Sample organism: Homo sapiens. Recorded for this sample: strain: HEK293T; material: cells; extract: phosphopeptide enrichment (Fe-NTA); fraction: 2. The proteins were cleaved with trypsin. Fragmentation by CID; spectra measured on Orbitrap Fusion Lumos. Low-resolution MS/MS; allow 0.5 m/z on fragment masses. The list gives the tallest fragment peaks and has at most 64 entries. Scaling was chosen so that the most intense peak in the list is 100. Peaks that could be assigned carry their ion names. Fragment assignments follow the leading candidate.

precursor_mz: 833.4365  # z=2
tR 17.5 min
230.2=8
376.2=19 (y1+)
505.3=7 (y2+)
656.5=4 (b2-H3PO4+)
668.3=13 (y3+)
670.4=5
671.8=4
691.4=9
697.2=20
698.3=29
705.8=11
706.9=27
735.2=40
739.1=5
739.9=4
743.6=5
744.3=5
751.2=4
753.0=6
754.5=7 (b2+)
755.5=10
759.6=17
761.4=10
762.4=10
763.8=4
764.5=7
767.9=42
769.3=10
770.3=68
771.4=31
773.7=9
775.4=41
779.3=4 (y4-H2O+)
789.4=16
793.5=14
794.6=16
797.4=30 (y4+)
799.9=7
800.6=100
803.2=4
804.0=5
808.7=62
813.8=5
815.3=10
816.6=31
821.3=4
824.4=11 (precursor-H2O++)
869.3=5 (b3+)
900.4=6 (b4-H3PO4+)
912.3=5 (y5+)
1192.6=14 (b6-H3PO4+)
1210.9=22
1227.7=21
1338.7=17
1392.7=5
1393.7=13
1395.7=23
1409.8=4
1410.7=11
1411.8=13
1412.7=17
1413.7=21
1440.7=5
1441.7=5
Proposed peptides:
1. [TMT6plex]-S[Phospho]K[TMT6plex]DEYEK[TMT6plex] [0.90]
Modifications: a TMT 6/10/11-plex tag on the N-terminus, phosphorylation on S1, a TMT 6/10/11-plex tag on K2 and a TMT 6/10/11-plex tag on K7; Precursor error: -2.8 ppm; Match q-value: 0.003; Organism: Homo sapiens; Order taken from the database: S1-K2